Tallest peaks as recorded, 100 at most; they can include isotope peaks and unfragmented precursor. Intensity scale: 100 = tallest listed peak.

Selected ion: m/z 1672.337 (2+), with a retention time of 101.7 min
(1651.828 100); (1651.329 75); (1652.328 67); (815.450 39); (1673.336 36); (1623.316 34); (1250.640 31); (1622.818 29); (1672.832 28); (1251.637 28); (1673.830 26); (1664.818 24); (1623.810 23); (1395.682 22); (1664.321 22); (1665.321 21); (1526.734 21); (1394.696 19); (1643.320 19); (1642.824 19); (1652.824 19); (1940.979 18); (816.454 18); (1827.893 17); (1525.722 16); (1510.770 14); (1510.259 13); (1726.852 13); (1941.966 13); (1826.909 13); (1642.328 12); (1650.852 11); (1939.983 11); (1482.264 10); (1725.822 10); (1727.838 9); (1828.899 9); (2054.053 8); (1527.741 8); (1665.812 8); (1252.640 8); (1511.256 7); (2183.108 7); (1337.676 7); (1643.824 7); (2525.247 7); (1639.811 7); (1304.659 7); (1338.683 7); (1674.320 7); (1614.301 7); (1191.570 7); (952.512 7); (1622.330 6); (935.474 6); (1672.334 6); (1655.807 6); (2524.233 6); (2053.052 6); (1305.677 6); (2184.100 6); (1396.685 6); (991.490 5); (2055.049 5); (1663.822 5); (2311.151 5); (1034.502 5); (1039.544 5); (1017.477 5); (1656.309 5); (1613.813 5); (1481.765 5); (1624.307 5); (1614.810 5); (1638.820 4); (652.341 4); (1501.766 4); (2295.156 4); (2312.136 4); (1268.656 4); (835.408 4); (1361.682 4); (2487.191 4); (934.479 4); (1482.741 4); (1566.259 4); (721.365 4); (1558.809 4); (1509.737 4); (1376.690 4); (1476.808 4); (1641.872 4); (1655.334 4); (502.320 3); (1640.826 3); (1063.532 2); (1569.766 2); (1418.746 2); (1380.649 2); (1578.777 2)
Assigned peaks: y4 502.32 | y7 815.45 | y8 952.51 | y9 1039.54 | y11 1250.64 | y12 1337.68 | y13 1394.70 | y14 1525.72 | y15 1638.82 | y16 1725.82 | y17 1826.91 | y18 1939.98 | y19 2053.05 | y32^2+ 1622.33 | b12 1034.50 | y8-NH3 935.47 | y13-H2O 1376.69 | y27-NH3^2+ 1395.68 | y32-NH3^2+ 1613.81 | b12-NH3 1017.48 | precursor-NH3^2+ 1663.82 | precursor^2+ 1672.33 | y7 isotope 816.45 | y11 isotope 1251.64 | y11 2nd isotope 1252.64 | y12 isotope 1338.68 | y14 isotope 1526.73 | y14 2nd isotope 1527.74 | y32-NH3^2+ isotope 1614.30 | y32-NH3^2+ 2nd isotope 1614.81 | y15 isotope 1639.81 | y15 2nd isotope 1640.83 | y18 isotope 1940.98 | y19 isotope 2054.05 | y19 2nd isotope 2055.05
Top hit: (+43.01)-GPQGPGGGGINVQEILTSIMGSPNSHPSEELLK - near certain, 99%
Molecular formula: C142H231N41O50S; Intensity explained: 31%; Protein: Serine/threonine-protein phosphatase 1 regulatory subunit 10 (PPP1R10, Q96QC0); Organism: Homo sapiens; Order not fixed by the main ion series: P2-V12, Q13-E14, P23-N24, P27-E29, E30-K33

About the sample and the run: Sample species: Homo sapiens. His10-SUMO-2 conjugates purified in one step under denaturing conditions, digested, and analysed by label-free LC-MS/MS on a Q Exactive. Sample details: strain: U2OS; treatment: hydroxyurea; time: 24 h; extract: His10-SUMO-2 conjugate purification (denaturing). Protease for the digest: trypsin. For these spectra the fragmentation method was HCD.